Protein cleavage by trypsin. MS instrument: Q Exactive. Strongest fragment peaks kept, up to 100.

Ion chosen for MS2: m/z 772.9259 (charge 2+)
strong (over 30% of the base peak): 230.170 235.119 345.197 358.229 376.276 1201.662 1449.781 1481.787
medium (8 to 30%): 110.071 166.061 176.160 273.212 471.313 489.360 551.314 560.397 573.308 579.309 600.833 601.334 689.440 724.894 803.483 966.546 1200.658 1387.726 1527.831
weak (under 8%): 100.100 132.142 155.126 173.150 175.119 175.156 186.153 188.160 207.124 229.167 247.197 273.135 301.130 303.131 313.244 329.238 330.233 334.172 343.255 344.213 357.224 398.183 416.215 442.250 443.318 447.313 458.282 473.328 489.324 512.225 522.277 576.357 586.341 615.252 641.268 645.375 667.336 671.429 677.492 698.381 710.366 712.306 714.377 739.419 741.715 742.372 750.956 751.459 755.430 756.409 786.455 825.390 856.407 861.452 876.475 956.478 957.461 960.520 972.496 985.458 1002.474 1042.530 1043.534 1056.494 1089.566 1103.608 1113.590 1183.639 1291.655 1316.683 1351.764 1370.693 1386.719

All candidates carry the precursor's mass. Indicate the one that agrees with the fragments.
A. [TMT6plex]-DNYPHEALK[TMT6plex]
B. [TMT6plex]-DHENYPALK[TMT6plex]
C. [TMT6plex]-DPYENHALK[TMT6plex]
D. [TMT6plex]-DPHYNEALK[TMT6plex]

The answer is D, [TMT6plex]-DPHYNEALK[TMT6plex].

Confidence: 0.99
Peak assignments:
345.197 b1
230.170 intact tag
376.276 y1
966.546 y6
803.483 y5
1200.658 y8
560.397 y3
579.309 b3
110.071 imm(H)
489.360 y2
689.440 y4
551.314 a3
600.833 y8^2
742.372 b4
985.458 b6
712.306 int. PHYNEA
714.377 a4
1056.494 b7
442.250 b2
641.268 int. PHYNE
671.429 y4-18
398.183 int. PHY
1183.639 y8-17
512.225 int. PHYN
1103.608 y7
786.455 y5-17
957.461 a6